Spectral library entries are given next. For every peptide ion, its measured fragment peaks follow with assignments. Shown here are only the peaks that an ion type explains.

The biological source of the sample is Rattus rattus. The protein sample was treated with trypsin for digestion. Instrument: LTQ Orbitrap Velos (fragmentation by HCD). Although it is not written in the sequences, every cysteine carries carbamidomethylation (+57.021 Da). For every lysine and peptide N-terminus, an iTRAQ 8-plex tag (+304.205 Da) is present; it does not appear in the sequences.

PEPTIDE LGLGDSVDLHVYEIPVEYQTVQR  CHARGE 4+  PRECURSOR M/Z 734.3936
102.055 7 Imm-E
110.071 13 Imm-H
136.076 29 Imm-Y
169.134 20 internal PV-CO
175.119 11 y1
197.129 14 internal PV
229.118 3 internal DL
286.152 4 y2-NH3
292.129 5 internal YQ
303.178 8 y2
305.209 5 tag ion
326.171 17 internal PVE
397.711 3 y6++
402.246 10 y3
418.293 10 b1
475.314 8 b2
503.293 31 y4
529.241 3 internal HVYE
560.294 10 y9++
588.399 4 b3
613.344 5 y5-H2O
614.328 6 y5-NH3
631.353 24 y5
656.363 41 b10++
705.896 40 b11++
760.447 8 b5
776.406 6 y6-H2O
787.429 18 b12++
787.929 19 b12++ iso1
794.415 36 y6
829.470 4 b6-H2O
847.479 7 b6
851.949 100 b13++
905.447 9 y7-H2O
908.492 37 b14++
923.457 36 y7
1006.559 3 b16++
1022.530 8 y8
1061.577 13 b8
1071.067 3 b17++
1119.578 8 y9
1174.665 12 b9
Reliability: 0.99

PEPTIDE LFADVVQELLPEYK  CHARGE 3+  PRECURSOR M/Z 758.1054
101.071 8 Imm-Q
102.055 5 Imm-E
136.076 4 Imm-Y
199.108 14 internal PE-CO
227.103 16 internal PE
228.134 10 internal VQ
230.114 4 internal QE-CO
240.098 7 internal QE-H2O
258.108 20 internal QE
305.209 8 tag ion
334.140 4 internal FAD
357.176 4 internal VQE
371.193 3 internal QEL
390.166 3 internal PEY
390.298 4 a1
418.294 37 b1
420.740 4 y4++
451.315 20 y1
537.369 4 a2
565.362 18 b2
614.377 22 y2
636.399 12 b3
725.409 2 y3-H2O
743.422 6 y3
751.426 100 b4
822.499 8 a5
840.473 26 y4
850.495 61 b5
949.562 24 b6
1077.623 7 b7
1206.664 5 b8
Reliability: 0.99

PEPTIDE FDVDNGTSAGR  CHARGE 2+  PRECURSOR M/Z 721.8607
112.087 8 Imm-R-NH3
158.092 17 y1-NH3
175.119 39 y1
215.114 9 y2-NH3
232.141 17 y2
303.176 7 y3
305.209 14 tag ion
390.209 9 y4
424.284 13 a1
452.278 26 b1
548.279 14 y6
567.305 49 b2
644.310 6 y7-H2O
645.297 18 y7-NH3
662.322 100 y7
666.375 8 b3
777.349 19 y8
781.400 17 b4
876.417 59 y9
974.424 7 y10-NH3
991.445 32 y10
Reliability: 0.99

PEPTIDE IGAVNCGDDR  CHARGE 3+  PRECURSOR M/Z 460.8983
112.087 8 Imm-R-NH3
133.043 10 Imm-C(cam)
157.108 2 y1-H2O
158.092 12 y1-NH3
175.119 57 y1
214.119 4 internal VN
272.136 3 y2-H2O
273.119 9 y2-NH3
275.081 8 internal NC
290.146 68 y2
305.209 19 tag ion
333.086 3 internal CGD
387.162 2 y3-H2O
390.299 11 a1
405.173 6 y3
418.293 40 b1
447.321 3 a2
475.315 100 b2
518.357 23 a3
546.352 50 b3
605.200 4 y5-NH3
617.421 2 a4
622.224 14 y5
645.421 6 b4
719.241 19 y6-NH3
736.267 22 y6
759.462 4 b5
818.311 4 y7-NH3
Reliability: 0.99

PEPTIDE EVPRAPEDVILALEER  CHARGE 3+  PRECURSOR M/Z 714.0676
102.055 5 Imm-E
112.087 13 Imm-R-NH3
157.134 11 internal LA-CO
158.093 20 y1-NH3
175.120 78 y1
185.129 13 internal LA
227.103 10 internal PE
227.177 5 internal IL
243.135 6 internal LE
254.162 8 internal PR
287.136 10 y2-NH3
298.213 8 internal ILA
304.162 75 y2
326.245 5 internal VIL
342.131 27 internal PED
393.742 17 b4++
406.258 5 a1
433.207 5 y3
434.254 80 b1
441.200 10 internal PEDV
505.328 11 a2
529.263 5 y4-NH3
533.322 43 b2
542.310 6 b7++
546.289 10 y4
599.324 5 y5-H2O
599.822 100 b8++
617.328 22 y5
649.359 48 b9++
666.321 12 internal PRAPED
705.898 31 b10++
730.411 26 y6
762.445 9 b11++
769.453 10 b4-NH3
804.441 7 y14++
840.489 10 b5-NH3
843.498 16 y7
853.975 8 y15++
942.565 39 y8
1057.589 11 y9
1198.640 16 b8
1283.693 14 y11
1297.710 5 b9
1354.725 6 y12
Reliability: 0.99

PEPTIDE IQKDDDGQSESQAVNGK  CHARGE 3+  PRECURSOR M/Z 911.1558
305.209 19 tag ion
418.294 52 b1
451.314 25 y1
489.827 12 b3++
508.337 75 y2
546.353 16 b2
547.343 41 b4++
604.855 48 b5++
622.379 50 y3
662.369 100 b6++
721.447 27 y4
754.908 29 b8++
792.484 21 y5
793.475 18 y5 iso1
798.426 15 b9++
853.939 11 b10-H2O++
862.947 32 b10++
897.456 9 b11-H2O++
905.154 24 parent-H2O+++
905.483 86 parent-NH3+++
906.466 31 b11++
961.488 19 b12-H2O++
970.493 51 b12++
997.504 10 b13-NH3++
1006.009 71 b13++
1007.576 13 y7
1055.543 50 b14++
1149.077 10 y16-NH3++
1323.734 11 b6
Reliability: 0.99